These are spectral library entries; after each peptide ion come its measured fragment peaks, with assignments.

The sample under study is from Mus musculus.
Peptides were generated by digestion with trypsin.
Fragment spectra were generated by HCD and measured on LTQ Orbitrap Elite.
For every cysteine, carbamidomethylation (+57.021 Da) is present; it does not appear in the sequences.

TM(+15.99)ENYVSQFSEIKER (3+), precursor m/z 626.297
175.12 : 8 [y1]
181.54 : 9
181.56 : 23
185.09 : 8 [b2-CH4SO]
201.12 : 7
214.05 : 19
219.15 : 12
249.09 : 25 [b2]
294.18 : 14
455.25 : 13
455.74 : 13
475.14 : 7 [b4-NH3]
495.77 : 8
517.22 : 8
524.74 : 8
546.27 : 8
562.29 : 26 [y9^2]
569.93 : 13
573.36 : 12
590.28 : 8
592.62 : 12 [y14^3]
592.95 : 16 [y14^3 M+1]
594.79 : 9
599.29 : 13
603.30 : 12 [y10-NH3^2]
604.96 : 32 [precursor-CH4SO^3]
607.30 : 10
607.80 : 20
608.30 : 37
611.83 : 19 [y10^2]
616.81 : 10
617.31 : 20
617.80 : 17
620.29 : 15 [precursor-H2O^3]
639.33 : 11
644.36 : 10
652.30 : 15
655.24 : 10 [b5]
655.34 : 10
693.85 : 13
694.35 : 13
723.33 : 29
724.34 : 10
735.05 : 8
738.37 : 10
746.06 : 10
750.38 : 19 [y12^2]
761.41 : 15 [y6]
772.90 : 11
805.89 : 14 [y13-H2O^2]
806.39 : 19 [y13-NH3^2]
814.90 : 100 [y13^2]
820.92 : 24
821.41 : 22
858.38 : 9
901.43 : 11
908.49 : 16 [y7]
961.33 : 8
971.43 : 7
1025.47 : 9
1123.58 : 19 [y9]
1212.32 : 7
1284.06 : 8
1442.75 : 7
How sure: 99%

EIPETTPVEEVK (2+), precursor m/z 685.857
127.26 : 1
129.10 : 3 [y1-H2O]
136.06 : 2
136.08 : 2
145.65 : 1
147.11 : 3 [y1]
168.23 : 2
175.12 : 6
181.54 : 7
181.57 : 5
196.74 : 1
197.13 : 2 [internal PV]
197.63 : 2
199.11 : 4 [internal TP]
215.14 : 11 [a2]
227.10 : 10 [internal PE]
230.03 : 2
243.13 : 3 [b2]
246.18 : 3 [y2]
250.12 : 6
271.18 : 3
278.11 : 3
299.14 : 5
305.09 : 2
314.75 : 2
327.13 : 4
328.15 : 3 [internal PET]
359.03 : 2
399.22 : 2 [internal TTPV]
407.16 : 4
411.19 : 2
429.20 : 2 [internal PETT]
430.09 : 3
499.26 : 2
555.79 : 15 [y10-H2O^2]
564.79 : 100 [y10^2]
571.39 : 40
583.60 : 2
595.33 : 2
612.99 : 2
621.68 : 2
631.28 : 4
653.24 : 3
672.36 : 3
676.81 : 2
700.38 : 10 [y6]
744.37 : 3
794.40 : 3
801.42 : 4 [y7]
835.91 : 2
850.42 : 3
857.16 : 2
857.44 : 2
874.89 : 3
902.48 : 14 [y8]
1031.53 : 3 [y9]
1044.44 : 3
1128.58 : 11 [y10]
How sure: 99%

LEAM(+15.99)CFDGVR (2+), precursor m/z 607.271
120.08 : 9 [imm(F)]
129.10 : 18
136.08 : 8
138.05 : 8
147.11 : 9
173.13 : 10
175.12 : 28 [y1]
181.55 : 41
187.11 : 12
187.14 : 10
201.12 : 11
202.05 : 11
204.13 : 13
215.14 : 83 [a2]
215.16 : 9
219.08 : 8 [internal AM(+15.99)]
225.04 : 10
229.12 : 7
239.09 : 9
243.13 : 92 [b2]
243.16 : 9
259.08 : 7
265.45 : 6
291.01 : 6
303.20 : 6
304.44 : 6
314.17 : 29 [b3]
331.21 : 26 [y3]
357.94 : 7
446.24 : 20 [y4]
450.69 : 30 [y7^2]
454.21 : 17 [y8-CH4SO^2]
461.20 : 9 [b4]
486.21 : 62 [y8^2]
517.25 : 7
530.26 : 8
531.75 : 8
534.25 : 8
539.71 : 11
553.25 : 10
557.26 : 11
561.24 : 7
566.26 : 10
571.27 : 8
575.26 : 45
575.78 : 12
585.23 : 9
589.26 : 36
593.30 : 40 [y5]
595.61 : 10
596.27 : 9
598.26 : 11 [precursor-H2O^2]
601.61 : 10
644.34 : 20
753.34 : 79 [y6]
760.39 : 10
760.88 : 13
761.36 : 9
836.37 : 15
900.38 : 37 [y7]
907.42 : 23 [y8-CH4SO]
937.44 : 10
971.41 : 100 [y8]
1100.45 : 13 [y9]
How sure: 99%